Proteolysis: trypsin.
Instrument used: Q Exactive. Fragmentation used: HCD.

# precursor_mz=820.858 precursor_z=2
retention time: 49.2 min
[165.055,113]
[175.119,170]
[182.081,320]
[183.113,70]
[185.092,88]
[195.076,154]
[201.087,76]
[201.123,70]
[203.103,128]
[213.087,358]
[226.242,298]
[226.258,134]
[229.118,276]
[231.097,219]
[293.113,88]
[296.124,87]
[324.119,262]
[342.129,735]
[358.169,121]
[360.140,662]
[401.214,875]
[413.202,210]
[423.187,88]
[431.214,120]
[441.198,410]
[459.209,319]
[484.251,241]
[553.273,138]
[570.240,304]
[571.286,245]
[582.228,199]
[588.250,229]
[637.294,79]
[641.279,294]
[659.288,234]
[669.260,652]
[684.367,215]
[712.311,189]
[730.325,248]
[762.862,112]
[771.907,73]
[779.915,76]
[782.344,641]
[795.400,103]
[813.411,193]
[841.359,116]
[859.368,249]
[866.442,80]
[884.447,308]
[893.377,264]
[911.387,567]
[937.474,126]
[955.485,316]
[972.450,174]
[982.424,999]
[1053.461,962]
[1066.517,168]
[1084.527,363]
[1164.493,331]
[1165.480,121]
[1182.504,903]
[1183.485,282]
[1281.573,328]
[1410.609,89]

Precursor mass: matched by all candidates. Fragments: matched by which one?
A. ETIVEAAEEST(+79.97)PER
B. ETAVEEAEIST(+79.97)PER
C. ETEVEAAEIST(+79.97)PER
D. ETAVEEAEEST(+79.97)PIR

It is C, ETEVEAAEIST(+79.97)PER. Number of matched b and y ions: 7 for A, 13 for B, 19 for C and 9 for D.

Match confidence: confident
Explained peaks: 982.424 [y8] | 1053.461 [y9] | 1182.504 [y10] | 401.214 [y3] | 342.129 [b3-H2O] | 360.140 [b3] | 669.260 [y5] | 782.344 [y6] | 911.387 [y7] | 441.198 [b4-H2O] | 1084.527 [y10-H3PO4] | 213.087 [b2-H2O] | 1164.493 [y10-H2O] | 1281.573 [y11] | 459.209 [b4] | 955.485 [y9-H3PO4] | 884.447 [y8-H3PO4] | 570.240 [b5-H2O] | 229.118 [EV internal] | 893.377 [y7-H2O] | 859.368 [b8] | 730.325 [b7] | 571.286 [y5-H3PO4] | 484.251 [y4-H3PO4] | 659.288 [b6] | 588.250 [b5] | 231.097 [b2] | 684.367 [y6-H3PO4] | 582.228 [y4] | 813.411 [y7-H3PO4] | 712.311 [b7-H2O] | 972.450 [b9] | 175.119 [y1] | 203.103 [a2] | 1165.480 [y10-NH3] | 431.214 [a4] | 841.359 [b8-H2O] | 1410.609 [y12] | 201.087 [EA internal] | 183.113 [IS-H2O internal] | 201.123 [IS internal]